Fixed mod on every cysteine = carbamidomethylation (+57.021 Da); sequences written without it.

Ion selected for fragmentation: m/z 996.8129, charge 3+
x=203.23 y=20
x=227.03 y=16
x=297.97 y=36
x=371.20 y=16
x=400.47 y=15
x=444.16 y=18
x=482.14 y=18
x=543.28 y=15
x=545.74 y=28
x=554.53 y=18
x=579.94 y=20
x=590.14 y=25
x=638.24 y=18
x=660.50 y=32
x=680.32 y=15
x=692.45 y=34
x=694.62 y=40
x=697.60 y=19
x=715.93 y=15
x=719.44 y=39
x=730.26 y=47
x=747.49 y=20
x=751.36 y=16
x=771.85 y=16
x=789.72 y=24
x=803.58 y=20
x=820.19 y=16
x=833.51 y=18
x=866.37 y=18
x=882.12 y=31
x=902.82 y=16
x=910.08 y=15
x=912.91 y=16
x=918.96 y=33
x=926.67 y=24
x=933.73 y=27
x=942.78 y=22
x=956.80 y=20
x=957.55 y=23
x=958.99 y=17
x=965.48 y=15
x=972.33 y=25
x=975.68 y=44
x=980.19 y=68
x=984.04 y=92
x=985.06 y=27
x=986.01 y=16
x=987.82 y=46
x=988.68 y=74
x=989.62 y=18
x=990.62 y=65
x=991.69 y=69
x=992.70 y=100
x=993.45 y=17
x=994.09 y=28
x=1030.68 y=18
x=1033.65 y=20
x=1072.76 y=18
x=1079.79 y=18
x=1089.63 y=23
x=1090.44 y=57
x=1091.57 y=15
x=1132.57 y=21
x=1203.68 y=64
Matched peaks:
| m/z | ion |
|---|---|
| 590.14 | y5+ |
| 719.44 | y6+ +E |
| 933.73 | y8+ +TI |
| 990.62 | y9+ +G |
| 1089.63 | y10+ +V |
| 692.45 | y12++ +YM |
| 747.49 | b7+ |
| 1090.44 | b10+ +DDL |
| 694.62 | b13++ +PEA |
| 730.26 | b14++ +A |
| 803.58 | b15++ +F |
| 1072.76 | b10-H2O+ or y10-NH3+ |
| 1091.57 | b10+ isotope |
Putative peptide: GLVEGKYDDLPEAAFYMVGTIEDAQEK
Reliability: 0.90
Modified residues: none; Formula: C133H202N30O46S; Error: +2.0 ppm; Bonds covered: 10 of 26; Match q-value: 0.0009; Protein's organism: Methylorubrum extorquens; Order not fixed by the main ion series: G1-Y7, D8-L10, P11-A13, Y16-M17, T20-I21, D23-K27

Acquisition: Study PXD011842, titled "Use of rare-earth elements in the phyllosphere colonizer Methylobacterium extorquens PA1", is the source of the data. Organism of origin: Methylorubrum extorquens PA1. The sample: strain: PA1; material: bacterial cells; setting: in planta (Arabidopsis thaliana phyllosphere). The proteins were cleaved with trypsin. Precursors were fragmented using HCD; instrument: Orbitrap Fusion. Expect fragment mass errors of up to 0.5 m/z.